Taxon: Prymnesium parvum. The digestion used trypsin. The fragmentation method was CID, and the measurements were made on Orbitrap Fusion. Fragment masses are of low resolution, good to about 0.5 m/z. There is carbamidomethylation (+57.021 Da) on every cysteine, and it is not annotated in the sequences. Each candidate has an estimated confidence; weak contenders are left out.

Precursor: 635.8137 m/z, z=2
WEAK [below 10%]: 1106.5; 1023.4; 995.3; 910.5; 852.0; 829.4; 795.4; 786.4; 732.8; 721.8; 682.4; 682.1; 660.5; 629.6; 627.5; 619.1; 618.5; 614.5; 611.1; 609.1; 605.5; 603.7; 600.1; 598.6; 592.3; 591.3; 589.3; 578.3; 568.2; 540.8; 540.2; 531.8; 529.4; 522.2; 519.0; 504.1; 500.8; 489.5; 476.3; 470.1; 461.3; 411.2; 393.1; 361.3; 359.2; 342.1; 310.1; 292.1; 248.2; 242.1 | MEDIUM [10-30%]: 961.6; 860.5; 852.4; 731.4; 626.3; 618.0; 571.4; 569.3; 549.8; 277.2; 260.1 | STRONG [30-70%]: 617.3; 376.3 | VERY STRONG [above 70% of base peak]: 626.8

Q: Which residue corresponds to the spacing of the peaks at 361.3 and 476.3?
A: Observed difference: 115.0. Matching residue: aspartate (D). Residue mass: 115.0.

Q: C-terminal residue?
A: K (lysine).

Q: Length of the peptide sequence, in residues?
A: Number of residues: 12.

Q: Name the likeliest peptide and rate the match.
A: DGHTEAAIDLTK - confident

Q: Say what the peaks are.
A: y2 = 248.2, y3 = 361.3, y4 = 476.3, y5 = 589.3, y6 = 660.5, y7 = 731.4, y8 = 860.5, y9 = 961.6, y10²⁺ = 549.8, y11²⁺ = 578.3, b3 = 310.1, b4 = 411.2, b5 = 540.2, b7 = 682.4, b8 = 795.4, b9 = 910.5, b10 = 1023.4, y5-H2O = 571.4, y10-H2O²⁺ = 540.8, y11-H2O²⁺ = 569.3, b3-H2O = 292.1, b4-H2O = 393.1, b5-H2O = 522.2, b11-H2O = 1106.5, precursor-H2O²⁺ = 626.8

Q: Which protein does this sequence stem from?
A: 3,4-dihydroxy-2-butanone 4-phosphate synthase (AB1Y20_000164, A0AB34K7F1), residues 149 to 160.

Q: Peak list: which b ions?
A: b3, b4, b5, b7, b8, b9 and b10.

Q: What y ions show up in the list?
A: y2, y3, y4, y5, y6, y7, y8, y9, y10 and y11.